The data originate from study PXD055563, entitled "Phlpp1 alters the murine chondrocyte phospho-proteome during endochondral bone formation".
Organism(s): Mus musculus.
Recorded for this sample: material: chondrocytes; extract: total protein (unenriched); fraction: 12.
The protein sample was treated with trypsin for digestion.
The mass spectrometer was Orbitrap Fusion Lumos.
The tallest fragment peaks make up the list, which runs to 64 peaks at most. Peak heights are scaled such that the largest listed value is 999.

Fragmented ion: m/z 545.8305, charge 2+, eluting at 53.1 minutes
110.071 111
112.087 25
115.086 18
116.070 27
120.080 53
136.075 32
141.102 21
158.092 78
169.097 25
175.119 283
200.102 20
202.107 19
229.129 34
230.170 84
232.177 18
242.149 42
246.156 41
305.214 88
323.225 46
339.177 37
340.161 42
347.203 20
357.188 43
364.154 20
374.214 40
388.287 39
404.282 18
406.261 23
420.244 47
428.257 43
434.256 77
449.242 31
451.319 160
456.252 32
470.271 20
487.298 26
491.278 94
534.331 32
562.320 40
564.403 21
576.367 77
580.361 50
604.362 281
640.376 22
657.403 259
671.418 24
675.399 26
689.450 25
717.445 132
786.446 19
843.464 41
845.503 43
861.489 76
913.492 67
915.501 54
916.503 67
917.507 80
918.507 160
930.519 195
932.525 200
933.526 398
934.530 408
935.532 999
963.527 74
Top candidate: [+304.2071]-EGLLQAR (95%)
Modifications: a TMTpro tag on the N-terminus
Molecular formula: C41[13C]7H84N12[15N]2O14
Calculated monoisotopic mass: 1089.6467 Da
Mass error: -0.2 ppm
Matched intensity: 30%
Observed mass: 1089.646 Da
Ions assigned: 112.087 [R-NH3 immonium], 158.092 [y1-NH3+], 175.119 [y1+], 229.129 [y2-NH3+], 246.156 [y2+], 305.214 [whole tag], 357.188 [y3-NH3+], 374.214 [y3+], 406.261 [a1+], 434.256 [b1+], 470.271 [y4-NH3+], 487.298 [y4+], 491.278 [b2+], 576.367 [a3+], 604.362 [b3+], 640.376 [y6-NH3+], 657.403 [y6+], 689.450 [a4+], 717.445 [b4+], 845.503 [b5+]